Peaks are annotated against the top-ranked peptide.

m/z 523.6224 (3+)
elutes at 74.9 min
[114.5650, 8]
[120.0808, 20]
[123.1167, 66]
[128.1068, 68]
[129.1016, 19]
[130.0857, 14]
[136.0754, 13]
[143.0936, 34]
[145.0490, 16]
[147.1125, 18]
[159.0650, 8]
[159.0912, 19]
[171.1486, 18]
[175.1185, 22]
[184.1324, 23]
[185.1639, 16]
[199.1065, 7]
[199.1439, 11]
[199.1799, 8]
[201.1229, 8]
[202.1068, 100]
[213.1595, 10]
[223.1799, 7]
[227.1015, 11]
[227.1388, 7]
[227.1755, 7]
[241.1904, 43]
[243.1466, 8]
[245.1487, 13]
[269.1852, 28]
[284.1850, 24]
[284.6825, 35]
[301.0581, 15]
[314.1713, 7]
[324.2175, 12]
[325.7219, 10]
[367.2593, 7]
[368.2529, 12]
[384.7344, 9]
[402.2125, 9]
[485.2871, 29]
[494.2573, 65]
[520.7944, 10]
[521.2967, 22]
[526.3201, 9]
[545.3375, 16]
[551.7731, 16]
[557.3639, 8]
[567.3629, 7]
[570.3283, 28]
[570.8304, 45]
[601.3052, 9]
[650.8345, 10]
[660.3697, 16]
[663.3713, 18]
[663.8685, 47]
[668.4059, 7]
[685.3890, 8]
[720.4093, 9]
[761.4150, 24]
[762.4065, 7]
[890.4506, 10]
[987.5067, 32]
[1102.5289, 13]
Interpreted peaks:
  147.1125 y1
  545.3375 y4
  660.3697 y5
  761.4150 y6
  890.4506 y7
  987.5067 y8
  494.2573 y8++
  1102.5289 y9
  551.7731 y9++
  601.3052 y10++
  650.8345 y11++
  269.1852 b2
  368.2529 b3
  129.1016 y1-H2O
  130.0857 y1-NH3
  128.1068 a1
  241.1904 a2
  314.1713 int VVD
Interpretation: (ac)-LLVVDPETDERLK (0.75) / another sequence or form (0.25)

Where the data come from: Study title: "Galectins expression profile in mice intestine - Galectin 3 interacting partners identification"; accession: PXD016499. Species sampled: Mus musculus. The sample: strain: C57BL/6; material: jejunum enterocytes. For digestion, trypsin was used. Fragmentation = HCD.